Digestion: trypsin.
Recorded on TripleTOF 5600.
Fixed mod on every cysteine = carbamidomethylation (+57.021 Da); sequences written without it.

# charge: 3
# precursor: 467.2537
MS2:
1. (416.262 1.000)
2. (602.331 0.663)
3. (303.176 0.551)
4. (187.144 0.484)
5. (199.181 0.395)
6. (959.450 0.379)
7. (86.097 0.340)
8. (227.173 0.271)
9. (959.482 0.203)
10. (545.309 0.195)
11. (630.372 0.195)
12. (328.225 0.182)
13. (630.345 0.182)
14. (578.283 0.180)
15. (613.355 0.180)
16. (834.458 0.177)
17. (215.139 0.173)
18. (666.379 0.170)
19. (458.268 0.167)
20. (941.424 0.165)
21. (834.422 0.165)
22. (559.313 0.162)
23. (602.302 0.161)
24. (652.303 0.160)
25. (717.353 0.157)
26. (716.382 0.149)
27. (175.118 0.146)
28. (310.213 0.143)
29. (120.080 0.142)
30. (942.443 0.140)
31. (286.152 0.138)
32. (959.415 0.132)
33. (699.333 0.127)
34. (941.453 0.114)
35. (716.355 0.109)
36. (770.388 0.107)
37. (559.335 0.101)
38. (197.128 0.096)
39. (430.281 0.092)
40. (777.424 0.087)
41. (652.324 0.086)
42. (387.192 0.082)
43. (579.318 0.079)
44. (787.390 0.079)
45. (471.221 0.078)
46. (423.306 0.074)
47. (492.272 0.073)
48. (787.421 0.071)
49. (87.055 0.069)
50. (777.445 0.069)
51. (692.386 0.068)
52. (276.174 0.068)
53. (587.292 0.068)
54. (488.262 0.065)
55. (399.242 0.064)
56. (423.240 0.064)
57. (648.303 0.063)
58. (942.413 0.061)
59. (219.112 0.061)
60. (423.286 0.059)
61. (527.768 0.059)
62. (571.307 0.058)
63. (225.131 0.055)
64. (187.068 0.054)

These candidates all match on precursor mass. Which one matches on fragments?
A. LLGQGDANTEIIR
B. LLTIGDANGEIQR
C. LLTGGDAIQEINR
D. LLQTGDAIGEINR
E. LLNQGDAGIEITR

B, i.e. LLTIGDANGEIQR. Per candidate, the matched b and y ions number 3 for A, 12 for B, 4 for C, 3 for D and 3 for E.

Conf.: 99%
Interpreted peaks: imm. L/I = 86.097, imm. N = 87.055, y1 = 175.118, internal-LT-CO = 187.144, internal-LT-H2O = 197.128, a2 = 199.181, internal-LT = 215.139, b2 = 227.173, y2-NH3 = 286.152, y2 = 303.176, b3-H2O = 310.213, b3 = 328.225, y3-NH3 = 399.242, y3 = 416.262, y9-H2O++ = 471.221, y10-H2O++ = 527.768, y4 = 545.309, y11-H2O++ = 578.283, y11++ = 587.292, y5 = 602.331, b6 = 613.355, b7-H2O = 666.379, y6-NH3 = 699.333, y6 = 716.382, y7-NH3 = 770.388, y7 = 787.421, y9-H2O = 941.453, y9-NH3 = 942.413, y9 = 959.450